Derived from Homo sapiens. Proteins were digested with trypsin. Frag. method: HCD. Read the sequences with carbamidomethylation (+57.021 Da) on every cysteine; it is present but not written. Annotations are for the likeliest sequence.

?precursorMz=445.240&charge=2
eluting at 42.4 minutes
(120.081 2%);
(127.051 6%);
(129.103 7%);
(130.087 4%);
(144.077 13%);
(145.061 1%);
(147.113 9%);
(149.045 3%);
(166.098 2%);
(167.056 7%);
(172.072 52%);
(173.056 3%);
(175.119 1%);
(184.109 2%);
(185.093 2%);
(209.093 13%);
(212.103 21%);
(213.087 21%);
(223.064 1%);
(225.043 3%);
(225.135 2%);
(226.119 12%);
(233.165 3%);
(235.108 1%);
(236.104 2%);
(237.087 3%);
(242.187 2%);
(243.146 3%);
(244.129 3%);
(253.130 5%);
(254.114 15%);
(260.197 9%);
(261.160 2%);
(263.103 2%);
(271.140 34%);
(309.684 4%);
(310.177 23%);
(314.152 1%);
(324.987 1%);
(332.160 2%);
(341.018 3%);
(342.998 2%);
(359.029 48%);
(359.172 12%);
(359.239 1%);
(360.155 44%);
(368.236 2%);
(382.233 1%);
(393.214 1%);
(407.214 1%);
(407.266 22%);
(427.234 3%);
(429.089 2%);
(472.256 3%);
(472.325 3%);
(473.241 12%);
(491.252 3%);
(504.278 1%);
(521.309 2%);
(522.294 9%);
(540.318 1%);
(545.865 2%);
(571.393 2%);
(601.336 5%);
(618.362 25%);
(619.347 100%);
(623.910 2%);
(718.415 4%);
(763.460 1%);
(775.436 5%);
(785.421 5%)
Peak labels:
m/z 147.113: y1
m/z 260.197: y2
m/z 407.266: y3
m/z 522.294: y4
m/z 619.347: y5
m/z 310.177: y5^2
m/z 718.415: y6
m/z 775.436: y7
m/z 172.072: b2
m/z 271.140: b3
m/z 129.103: y1-H2O
m/z 130.087: y1-NH3
m/z 242.187: y2-H2O
m/z 253.130: b3-H2O
m/z 254.114: b3-NH3
m/z 144.077: a2
m/z 243.146: a3
m/z 185.093: int PN[Deamidated]-CO
m/z 213.087: int PN[Deamidated]
m/z 233.165: int FL-CO
m/z 235.108: int N[Deamidated]F-CO
m/z 261.160: int FL
m/z 263.103: int N[Deamidated]F
m/z 360.155: int PN[Deamidated]F
m/z 473.241: int PN[Deamidated]FL
m/z 120.081: imm. F
Putative peptide: NGVPN[Deamidated]FLK
Probability: 0.90
PTMs: deamidation on N5
Elemental formula: C41H64N10O12
Bond coverage: 7 of 7
Taxon: Homo sapiens
Residues the ladder does not order: none